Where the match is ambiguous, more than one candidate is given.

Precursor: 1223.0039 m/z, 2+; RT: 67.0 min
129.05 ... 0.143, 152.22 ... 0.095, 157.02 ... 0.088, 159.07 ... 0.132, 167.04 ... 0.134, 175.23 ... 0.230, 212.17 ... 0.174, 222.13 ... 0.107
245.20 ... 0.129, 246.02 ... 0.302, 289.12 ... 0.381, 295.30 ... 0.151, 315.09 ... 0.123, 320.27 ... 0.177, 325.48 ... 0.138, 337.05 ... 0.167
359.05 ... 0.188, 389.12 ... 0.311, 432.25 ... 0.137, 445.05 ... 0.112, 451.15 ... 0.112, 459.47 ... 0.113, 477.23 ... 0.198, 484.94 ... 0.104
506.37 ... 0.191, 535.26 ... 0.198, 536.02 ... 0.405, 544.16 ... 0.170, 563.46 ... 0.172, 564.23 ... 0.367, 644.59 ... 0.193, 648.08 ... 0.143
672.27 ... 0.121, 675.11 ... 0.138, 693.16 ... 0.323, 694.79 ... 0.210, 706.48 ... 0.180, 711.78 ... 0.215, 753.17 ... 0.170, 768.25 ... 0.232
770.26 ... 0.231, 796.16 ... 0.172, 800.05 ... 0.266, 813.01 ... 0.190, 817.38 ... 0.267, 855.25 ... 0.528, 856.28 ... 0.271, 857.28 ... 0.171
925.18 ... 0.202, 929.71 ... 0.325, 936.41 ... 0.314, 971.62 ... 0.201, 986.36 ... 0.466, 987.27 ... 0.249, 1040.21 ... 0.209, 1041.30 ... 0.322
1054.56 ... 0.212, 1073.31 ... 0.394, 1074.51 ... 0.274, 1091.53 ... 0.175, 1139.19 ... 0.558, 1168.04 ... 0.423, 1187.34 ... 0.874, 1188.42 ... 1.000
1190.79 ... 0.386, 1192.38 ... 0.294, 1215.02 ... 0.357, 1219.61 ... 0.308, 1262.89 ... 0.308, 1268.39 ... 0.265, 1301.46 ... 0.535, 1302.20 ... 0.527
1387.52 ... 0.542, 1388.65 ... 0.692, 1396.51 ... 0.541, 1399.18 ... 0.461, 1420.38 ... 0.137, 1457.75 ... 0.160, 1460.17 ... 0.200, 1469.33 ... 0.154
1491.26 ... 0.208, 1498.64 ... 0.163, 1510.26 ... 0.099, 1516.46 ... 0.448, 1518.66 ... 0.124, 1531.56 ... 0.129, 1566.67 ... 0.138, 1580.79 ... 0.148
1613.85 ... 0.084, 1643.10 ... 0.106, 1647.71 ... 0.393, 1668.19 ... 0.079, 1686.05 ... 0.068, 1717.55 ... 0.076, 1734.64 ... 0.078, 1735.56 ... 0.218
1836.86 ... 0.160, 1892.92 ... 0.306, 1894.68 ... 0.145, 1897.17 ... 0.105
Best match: MGGSGYGTSMESINSMSGFSGMNR
How sure: very high
Mass error: +2.8 ppm; Share of listed intensity explained: 30%; Bond coverage: 14 of 23; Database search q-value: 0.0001; Species: Xenopus laevis; Order not fixed by the main ion series: M1-G3, S4-Y6, G7-S9, S12-I13, G18-F19, G21-M22
Explained peaks: [(157.02, "y_1-H2O"), (175.23, "y_1"), (246.02, "b_3"), (289.12, "y_2"), (315.09, "b_4-H2O"), (477.23, "y_4"), (535.26, "b_6-H2O"), (564.23, "y_5"), (693.16, "b_8-H2O"), (768.25, "y_7"), (770.26, "a_9"), (855.25, "y_8"), (856.28, "y_8 13C"), (986.36, "y_9"), (987.27, "y_9 13C"), (1040.21, "b_11-H2O"), (1073.31, "y_10"), (1187.34, "y_11"), (1387.52, "y_13"), (1498.64, "y_14-H2O"), (1516.46, "y_14"), (1647.71, "y_15"), (1892.92, "y_18")]

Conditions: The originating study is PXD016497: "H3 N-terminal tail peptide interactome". Species of origin: Xenopus laevis. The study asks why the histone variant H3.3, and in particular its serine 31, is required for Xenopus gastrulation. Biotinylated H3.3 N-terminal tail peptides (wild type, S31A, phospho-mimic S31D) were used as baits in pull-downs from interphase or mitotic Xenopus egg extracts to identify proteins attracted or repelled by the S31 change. The sample: material: egg extract; extract: biotinylated H3.3 N-terminal tail peptide pull-down, streptavidin beads. Peptides were generated by digestion with trypsin. How were the spectra acquired? On Orbitrap Fusion, using HCD. The fragment scans are low resolution (about ±0.5 m/z).